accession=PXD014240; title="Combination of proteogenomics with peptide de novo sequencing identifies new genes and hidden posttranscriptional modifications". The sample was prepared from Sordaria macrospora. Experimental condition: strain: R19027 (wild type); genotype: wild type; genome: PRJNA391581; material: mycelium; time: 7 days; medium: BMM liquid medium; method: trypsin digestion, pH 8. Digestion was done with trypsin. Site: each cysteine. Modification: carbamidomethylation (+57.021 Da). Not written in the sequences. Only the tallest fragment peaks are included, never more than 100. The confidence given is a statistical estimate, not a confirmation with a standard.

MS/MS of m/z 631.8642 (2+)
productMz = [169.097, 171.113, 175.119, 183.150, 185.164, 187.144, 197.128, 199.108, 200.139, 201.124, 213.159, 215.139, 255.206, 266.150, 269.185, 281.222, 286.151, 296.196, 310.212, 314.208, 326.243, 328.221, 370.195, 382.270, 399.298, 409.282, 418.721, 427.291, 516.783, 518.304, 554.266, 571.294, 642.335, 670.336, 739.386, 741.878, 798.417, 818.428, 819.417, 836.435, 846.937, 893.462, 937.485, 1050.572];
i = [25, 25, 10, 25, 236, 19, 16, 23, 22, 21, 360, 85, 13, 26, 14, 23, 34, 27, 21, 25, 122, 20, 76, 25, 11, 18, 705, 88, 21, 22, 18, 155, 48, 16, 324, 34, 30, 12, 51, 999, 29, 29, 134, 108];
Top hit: VILTPPAPGNQR - 99%
Mods: none
Formula: C56H95N17O16
Calculated mass: 1261.7143 Da
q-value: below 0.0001
Source protein: L-type lectin-like domain-containing protein (SMACR_02261, A0A8S8ZJP9)
Position in protein: 59-70
Protein's organism: Sordaria macrospora
Residues the ladder does not order: V1-I2, P8-Q11
Interpreted peaks:
* 169.10 = internal-PA
* 171.11 = internal-TP-CO
* 175.12 = y1
* 185.16 = a2
* 187.14 = internal-LT-CO
* 197.13 = internal-LT-H2O
* 199.11 = internal-TP
* 213.16 = b2
* 215.14 = internal-LT
* 266.15 = internal-PPA
* 286.15 = y2-NH3
* 310.21 = internal-ILT-H2O
* 326.24 = b3
* 328.22 = internal-ILT
* 370.20 = y7 2+
* 399.30 = a4
* 409.28 = b4-H2O
* 418.72 = y8 2+
* 427.29 = b4
* 516.78 = y10-H2O 2+
* 554.27 = y5-NH3
* 571.29 = y5
* 642.34 = y6
* 739.39 = y7
* 819.42 = y8-NH3
* 836.44 = y8
* 937.49 = y9
* 1050.57 = y10